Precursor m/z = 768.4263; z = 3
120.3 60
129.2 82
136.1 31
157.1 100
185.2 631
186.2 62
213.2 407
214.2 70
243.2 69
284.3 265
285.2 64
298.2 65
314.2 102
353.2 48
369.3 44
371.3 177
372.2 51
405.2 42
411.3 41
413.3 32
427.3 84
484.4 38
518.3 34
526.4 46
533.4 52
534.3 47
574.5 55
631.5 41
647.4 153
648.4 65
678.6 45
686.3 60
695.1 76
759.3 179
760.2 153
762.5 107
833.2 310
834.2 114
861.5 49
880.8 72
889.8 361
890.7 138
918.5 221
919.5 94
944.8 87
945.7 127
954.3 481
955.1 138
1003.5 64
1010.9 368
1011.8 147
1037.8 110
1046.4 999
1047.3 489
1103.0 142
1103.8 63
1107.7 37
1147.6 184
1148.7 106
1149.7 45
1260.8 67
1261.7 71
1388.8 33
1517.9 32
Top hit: VLALELFEQITKGVDYIHSK
Confidence: secure, 99%
Molecular formula: C107H171N25O31
Mass error: -0.1 ppm
Bonds covered: 15 of 19
Species: Homo sapiens
Neutral mass: 2302.257 Da
What each peak is:
120.3	F immonium
129.2	y1-H2O
136.1	Y immonium
185.2	a2
213.2	b2
284.3	b3
353.2	y3-H2O
371.3	y3
372.2	y3 isotope
484.4	y4
526.4	b5
574.5	y10++
647.4	y5
648.4	y5 isotope
695.1	y12++
759.3	y13++
833.2	y14++
861.5	y7
889.8	y15++
918.5	y8
919.5	y8 isotope
954.3	y16++
1010.9	y17++
1046.4	y18++ or y9
1103.0	y19++
1147.6	y10
1148.7	y10 isotope
1260.8	y11
1388.8	y12
1517.9	y13

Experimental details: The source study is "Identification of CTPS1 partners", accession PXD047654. Source organism: Homo sapiens. The sample: strain: HEK293T; material: cells; extract: GFP-Trap immunoprecipitate, on-bead tryptic digest. Proteolysis: trypsin. Measured on Orbitrap Fusion (HCD). MS2 resolution: low (0.5 m/z tolerance).